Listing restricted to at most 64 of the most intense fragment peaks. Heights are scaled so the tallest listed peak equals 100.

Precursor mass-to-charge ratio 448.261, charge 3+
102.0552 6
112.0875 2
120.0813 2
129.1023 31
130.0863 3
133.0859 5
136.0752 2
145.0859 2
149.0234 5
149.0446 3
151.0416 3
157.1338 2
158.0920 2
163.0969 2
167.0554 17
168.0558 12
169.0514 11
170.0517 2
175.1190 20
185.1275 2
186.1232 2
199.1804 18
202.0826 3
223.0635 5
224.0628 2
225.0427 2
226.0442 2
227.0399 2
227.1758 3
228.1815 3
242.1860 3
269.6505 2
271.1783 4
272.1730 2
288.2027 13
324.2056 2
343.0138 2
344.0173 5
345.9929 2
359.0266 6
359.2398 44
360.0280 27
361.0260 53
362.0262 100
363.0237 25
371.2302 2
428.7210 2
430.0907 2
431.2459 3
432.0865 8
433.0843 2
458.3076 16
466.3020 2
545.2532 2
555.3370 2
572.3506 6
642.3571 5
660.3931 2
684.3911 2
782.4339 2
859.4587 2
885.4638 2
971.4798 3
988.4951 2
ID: LLKEAESNVAIR
Confidence in the match: 0.99
Modified residues: none; Chemical formula: C58H103N17O19; Matched intensity: 29%; Bonds covered: 9 of 11; Source protein: Large ribosomal subunit assembly factor BipA (bipA, A0A0H3C6J8); Residues: 341-352; Residues whose order the peaks leave open: A5-E6
Fragment assignments: 175.1190 [y1], 288.2027 [y2], 359.2398 [y3], 458.3076 [y4], 572.3506 [y5], 859.4587 [y8], 988.4951 [y9], 227.1758 [b2], 684.3911 [b6], 885.4638 [b8], 158.0920 [y1-NH3], 271.1783 [y2-NH3], 642.3571 [y6-NH3], 971.4798 [y9-NH3], 466.3020 [b4-H2O], 199.1804 [a2], 371.2302 [internal-LKE], 102.0552 [imm(E)], 112.0875 [imm(R-NH3)]

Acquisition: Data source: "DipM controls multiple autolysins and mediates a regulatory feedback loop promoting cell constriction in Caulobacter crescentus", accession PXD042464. The sample was taken from Caulobacter vibrioides. Sample conditions: strain: NA1000 derivative; material: cells; extract: anti-FLAG co-immunoprecipitation after formaldehyde crosslinking. The proteins were cleaved with trypsin. Tandem mass spectra were obtained on Q Exactive Plus by means of HCD fragmentation.